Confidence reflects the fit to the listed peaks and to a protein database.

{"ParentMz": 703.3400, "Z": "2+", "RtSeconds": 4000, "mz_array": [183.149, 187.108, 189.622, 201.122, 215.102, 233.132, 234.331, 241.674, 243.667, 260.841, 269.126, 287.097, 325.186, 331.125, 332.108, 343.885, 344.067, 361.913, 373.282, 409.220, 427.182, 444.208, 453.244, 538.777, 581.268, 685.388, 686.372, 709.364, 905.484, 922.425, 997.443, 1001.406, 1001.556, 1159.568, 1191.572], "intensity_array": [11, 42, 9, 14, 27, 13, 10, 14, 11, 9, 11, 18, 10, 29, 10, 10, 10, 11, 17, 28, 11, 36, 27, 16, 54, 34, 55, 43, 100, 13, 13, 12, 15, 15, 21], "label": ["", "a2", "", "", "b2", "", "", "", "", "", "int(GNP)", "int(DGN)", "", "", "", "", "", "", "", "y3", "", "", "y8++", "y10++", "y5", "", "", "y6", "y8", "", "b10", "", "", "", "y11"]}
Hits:
1) DVDGNPVKGDYAR	0.99
Mods: none
Formula: C59H92N18O22
Calculated monoisotopic mass: 1404.6634 Da
Error: +1.5 ppm
Protein: Type III restriction system endonuclease (res, Q8KDY3)
Protein positions: 424-436
Protein's organism: Chlorobaculum tepidum
Observed mass: 1404.665 Da
Peptide ends: one end was not made by the enzyme

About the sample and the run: Sampled organism(s): Chlorobaculum tepidum TLS. Digestion enzyme: trypsin. The data were collected using HCD fragmentation.